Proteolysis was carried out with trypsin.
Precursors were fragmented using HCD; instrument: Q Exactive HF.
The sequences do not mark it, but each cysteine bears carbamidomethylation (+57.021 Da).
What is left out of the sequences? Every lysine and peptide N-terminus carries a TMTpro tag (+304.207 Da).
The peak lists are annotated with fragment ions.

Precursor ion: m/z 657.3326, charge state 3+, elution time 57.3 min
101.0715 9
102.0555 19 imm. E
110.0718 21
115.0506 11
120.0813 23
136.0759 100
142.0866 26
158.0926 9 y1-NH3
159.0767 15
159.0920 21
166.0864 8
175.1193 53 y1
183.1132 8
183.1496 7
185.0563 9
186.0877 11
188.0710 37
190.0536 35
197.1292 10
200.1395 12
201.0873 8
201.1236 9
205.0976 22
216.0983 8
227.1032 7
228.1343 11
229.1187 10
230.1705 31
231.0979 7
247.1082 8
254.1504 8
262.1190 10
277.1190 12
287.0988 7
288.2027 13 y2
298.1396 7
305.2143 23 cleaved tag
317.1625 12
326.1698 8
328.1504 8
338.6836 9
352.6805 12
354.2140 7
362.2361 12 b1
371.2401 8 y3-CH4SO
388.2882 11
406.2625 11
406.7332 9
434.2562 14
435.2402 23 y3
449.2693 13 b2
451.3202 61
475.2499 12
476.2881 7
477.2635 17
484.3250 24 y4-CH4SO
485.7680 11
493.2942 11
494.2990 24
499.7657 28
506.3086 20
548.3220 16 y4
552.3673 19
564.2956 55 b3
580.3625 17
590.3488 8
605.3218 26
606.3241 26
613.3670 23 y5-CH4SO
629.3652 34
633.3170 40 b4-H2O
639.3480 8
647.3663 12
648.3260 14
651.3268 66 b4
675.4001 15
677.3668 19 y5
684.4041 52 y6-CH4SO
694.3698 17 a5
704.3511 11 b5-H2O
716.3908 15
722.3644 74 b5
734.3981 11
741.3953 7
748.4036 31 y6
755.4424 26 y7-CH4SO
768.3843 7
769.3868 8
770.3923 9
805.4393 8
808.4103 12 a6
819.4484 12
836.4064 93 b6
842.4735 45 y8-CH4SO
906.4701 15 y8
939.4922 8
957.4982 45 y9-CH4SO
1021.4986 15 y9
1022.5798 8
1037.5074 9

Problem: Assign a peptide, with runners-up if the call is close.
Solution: GSDSANLDSAAEIM[+15.9949]IR
Estimated probability: 99%
Competing matches: none in contention

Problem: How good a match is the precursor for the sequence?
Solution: The calculated m/z comes out at 657.3322, for an error of +0.6 ppm.

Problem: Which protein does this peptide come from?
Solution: Ferredoxin-dependent glutamate synthase 1, chloroplastic/mitochondrial (GLU1, Q9ZNZ7), residues 377 to 392 (not unique: other genes encoding it, 2).